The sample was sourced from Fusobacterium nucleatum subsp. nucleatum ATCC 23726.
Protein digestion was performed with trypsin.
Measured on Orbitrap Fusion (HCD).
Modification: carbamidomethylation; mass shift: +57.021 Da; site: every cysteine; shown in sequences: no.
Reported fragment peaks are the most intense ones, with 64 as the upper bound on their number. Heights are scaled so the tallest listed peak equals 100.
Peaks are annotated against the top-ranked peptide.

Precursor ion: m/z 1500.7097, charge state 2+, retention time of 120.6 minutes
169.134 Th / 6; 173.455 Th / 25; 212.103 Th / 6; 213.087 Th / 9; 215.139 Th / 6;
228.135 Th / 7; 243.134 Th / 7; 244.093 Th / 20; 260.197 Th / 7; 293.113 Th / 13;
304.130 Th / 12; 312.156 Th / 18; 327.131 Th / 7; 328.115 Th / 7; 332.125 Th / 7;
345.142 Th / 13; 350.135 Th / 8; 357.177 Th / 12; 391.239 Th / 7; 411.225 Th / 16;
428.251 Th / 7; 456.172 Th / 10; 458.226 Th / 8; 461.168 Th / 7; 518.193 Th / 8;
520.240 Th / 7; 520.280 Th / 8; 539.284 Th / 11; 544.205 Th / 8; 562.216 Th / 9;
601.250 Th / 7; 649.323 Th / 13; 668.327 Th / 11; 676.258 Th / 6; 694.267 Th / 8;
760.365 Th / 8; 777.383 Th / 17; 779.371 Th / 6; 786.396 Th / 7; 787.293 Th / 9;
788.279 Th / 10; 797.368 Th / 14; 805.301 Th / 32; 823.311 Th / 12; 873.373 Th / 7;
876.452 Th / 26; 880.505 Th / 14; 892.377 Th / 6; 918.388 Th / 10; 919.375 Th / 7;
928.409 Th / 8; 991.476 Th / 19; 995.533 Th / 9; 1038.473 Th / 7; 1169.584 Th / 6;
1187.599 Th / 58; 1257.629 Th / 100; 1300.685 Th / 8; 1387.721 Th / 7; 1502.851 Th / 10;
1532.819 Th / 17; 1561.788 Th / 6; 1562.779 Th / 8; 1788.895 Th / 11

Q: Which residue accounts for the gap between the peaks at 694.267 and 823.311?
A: Difference 129.044, in line with glutamate (E) (residue mass 129.043).

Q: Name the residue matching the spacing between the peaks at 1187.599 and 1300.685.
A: The step is 113.086; leucine or isoleucine (L/I) has residue mass 113.084 and matches it.

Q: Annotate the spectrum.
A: 1187.599 (y10) | 805.301 (b7-H2O) | 876.452 (y7) | 991.476 (y8) | 312.156 (PVD internal) | 777.383 (y6) | 411.225 (PVDV internal) | 649.323 (y5) | 345.142 (ETN internal) | 823.311 (b7) | 357.177 (NEI internal) | 1788.895 (y17) | 539.284 (PVDVQ internal) | 668.327 (PVDVQE internal) | 918.388 (b8-H2O) | 562.216 (b5-H2O) | 350.135 (b3) | 520.280 (y4) | 518.193 (QEEM internal) | 458.226 (TNEI internal) | 1562.779 (y14 isotope) | 694.267 (b6) | 1300.685 (y11) | 919.375 (b8-NH3) | 1387.721 (y12) | 260.197 (y2) | 332.125 (b3-H2O) | 391.239 (y3) | 461.168 (b4-H2O) | 520.240 (NEIY internal) | 228.135 (LGG internal) | 327.131 (ETN-H2O internal) | 676.258 (b6-H2O) | 1169.584 (y10-H2O) | 1561.788 (y14)

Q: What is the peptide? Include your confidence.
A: EGYETNEIYLGGLSSSLPVDVQEEMLK (highly likely)

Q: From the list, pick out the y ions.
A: y2, y3, y4, y5, y6, y7, y8, y10, y11, y12, y14 and y17.

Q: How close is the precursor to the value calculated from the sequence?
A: The computed m/z is 1500.7234; the error is therefore -9.1 ppm.

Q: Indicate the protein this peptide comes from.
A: tRNA uridine 5-carboxymethylaminomethyl modification enzyme MnmG 2 (mnmG2, Q8RI88), residues 304 to 330.

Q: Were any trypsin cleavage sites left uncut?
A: It has none.